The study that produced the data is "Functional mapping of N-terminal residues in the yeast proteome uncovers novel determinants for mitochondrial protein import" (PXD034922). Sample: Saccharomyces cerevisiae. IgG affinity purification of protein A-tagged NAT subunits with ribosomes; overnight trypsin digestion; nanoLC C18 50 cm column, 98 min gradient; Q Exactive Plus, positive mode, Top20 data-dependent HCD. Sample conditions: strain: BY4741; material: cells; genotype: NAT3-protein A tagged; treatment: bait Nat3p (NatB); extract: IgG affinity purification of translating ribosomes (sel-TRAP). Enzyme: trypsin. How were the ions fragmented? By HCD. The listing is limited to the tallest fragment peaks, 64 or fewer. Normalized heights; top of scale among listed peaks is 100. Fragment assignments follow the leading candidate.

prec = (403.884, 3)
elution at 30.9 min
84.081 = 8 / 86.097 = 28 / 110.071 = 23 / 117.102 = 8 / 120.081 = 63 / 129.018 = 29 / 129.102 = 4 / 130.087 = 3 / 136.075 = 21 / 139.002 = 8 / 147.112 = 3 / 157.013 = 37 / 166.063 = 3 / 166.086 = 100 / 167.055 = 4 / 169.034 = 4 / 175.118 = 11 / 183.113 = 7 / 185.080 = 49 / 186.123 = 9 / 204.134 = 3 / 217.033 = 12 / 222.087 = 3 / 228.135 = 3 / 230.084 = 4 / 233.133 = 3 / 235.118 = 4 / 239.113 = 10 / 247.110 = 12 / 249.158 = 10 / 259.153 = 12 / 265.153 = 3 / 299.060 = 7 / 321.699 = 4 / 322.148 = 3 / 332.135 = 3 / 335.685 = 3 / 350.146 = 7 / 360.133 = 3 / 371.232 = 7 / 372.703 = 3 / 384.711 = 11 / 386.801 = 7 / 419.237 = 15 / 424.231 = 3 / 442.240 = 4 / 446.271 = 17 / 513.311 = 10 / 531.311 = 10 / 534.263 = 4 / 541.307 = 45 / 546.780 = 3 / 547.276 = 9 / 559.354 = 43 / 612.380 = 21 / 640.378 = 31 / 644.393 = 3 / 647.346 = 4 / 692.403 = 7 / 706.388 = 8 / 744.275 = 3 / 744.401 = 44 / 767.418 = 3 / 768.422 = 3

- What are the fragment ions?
  y1 at 175.118, y3 at 419.237, y4 at 534.263, y5 at 647.346, y6 at 744.401, y6²⁺ at 372.703, b2 at 228.135, y9-H2O²⁺ at 546.780, y9-NH3²⁺ at 547.276, immonium L/I at 86.097, immonium H at 110.071, immonium F at 120.081

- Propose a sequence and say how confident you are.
  - VQTHPLDFPR: 99%

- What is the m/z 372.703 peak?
  The signal at m/z 372.703 is annotated y6²⁺: the last 6 residues (PLDFPR), charge 2+.